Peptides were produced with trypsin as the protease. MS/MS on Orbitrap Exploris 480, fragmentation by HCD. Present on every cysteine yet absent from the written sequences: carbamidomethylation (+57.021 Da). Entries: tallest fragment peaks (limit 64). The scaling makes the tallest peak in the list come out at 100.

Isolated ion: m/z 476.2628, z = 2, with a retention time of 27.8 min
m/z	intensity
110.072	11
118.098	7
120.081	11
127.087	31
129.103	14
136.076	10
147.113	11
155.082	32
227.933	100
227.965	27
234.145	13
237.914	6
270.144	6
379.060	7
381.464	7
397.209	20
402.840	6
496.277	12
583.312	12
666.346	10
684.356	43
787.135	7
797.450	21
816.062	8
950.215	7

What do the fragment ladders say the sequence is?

Precursor at m/z 476.2628 and 2+, hence neutral mass 950.511 Da.

Stepping through the y ions from the C-terminus, beginning from water plus a proton (19.018):
y1 147.113: +128.095 = K
y2 234.145: +87.032 = S
y3 397.209: +163.064 = Y
y4 496.277: +99.068 = V
y5 583.312: +87.035 = S
y6 684.356: +101.044 = T
y7 797.450: +113.094 = L/I
Last y -> MH+ (whole peptide): 154.07 = a mass that would fit G + P

Putting the steps together: (154.07 Da)LTSVYSK. This is not a full sequence. L stands for leucine or isoleucine, which have the same mass.

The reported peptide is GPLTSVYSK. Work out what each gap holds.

154.07 Da is GP, whose residues add up to 154.074.
Its calculated mass is 950.507 Da, and the precursor gives 950.511.

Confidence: 99%
Annotation: 127.087 is a2, 129.103 is y1-H2O, 136.076 is imm. Y, 147.113 is y1, 155.082 is b2, 234.145 is y2, 397.209 is y3, 496.277 is y4, 583.312 is y5, 666.346 is y6-H2O, 684.356 is y6, 797.450 is y7